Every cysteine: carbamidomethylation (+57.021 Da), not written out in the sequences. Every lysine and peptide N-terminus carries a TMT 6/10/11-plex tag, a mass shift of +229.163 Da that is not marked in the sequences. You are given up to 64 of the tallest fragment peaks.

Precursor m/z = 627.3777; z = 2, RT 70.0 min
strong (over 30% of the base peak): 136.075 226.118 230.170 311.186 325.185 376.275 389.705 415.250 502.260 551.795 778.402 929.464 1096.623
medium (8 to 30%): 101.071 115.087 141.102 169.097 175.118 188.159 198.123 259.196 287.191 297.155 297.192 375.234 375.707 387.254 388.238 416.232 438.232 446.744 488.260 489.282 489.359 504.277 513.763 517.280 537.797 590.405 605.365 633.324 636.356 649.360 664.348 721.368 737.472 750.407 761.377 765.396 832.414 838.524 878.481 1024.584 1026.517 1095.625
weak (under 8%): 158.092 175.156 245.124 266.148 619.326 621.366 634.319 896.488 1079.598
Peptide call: GETFTLK
Confidence: 0.99
Cleavages seen: 6 of 6
Protein's organism: Felis catus
Measured neutral mass: 1252.741 Da
Order not fixed by the main ion series: none
Assignments:
| m/z | ion |
|---|---|
| 230.170 | cleaved tag |
| 259.196 | a1 |
| 287.191 | b1 |
| 376.275 | y1 |
| 388.238 | a2 |
| 416.232 | b2 |
| 489.282 | a3 |
| 489.359 | y2 |
| 517.280 | b3 |
| 590.405 | y3 |
| 636.356 | a4 |
| 664.348 | b4 |
| 737.472 | y4 |
| 765.396 | b5 |
| 838.524 | y5 |
| 878.481 | b6 |
Probable co-eluting peptide: GQPHEPQVYVLPPAQEELSR (4+), giving y1 175.118, y3 375.234, b2 415.250, y4 504.277, b4 649.360, y6 761.377, b5 778.402, y7 832.414, y8 929.464, y9 1026.517

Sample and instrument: The material is from Felis catus. Sample conditions: material: serum. The digestion used trypsin. The experiment used Q Exactive as its mass spectrometer.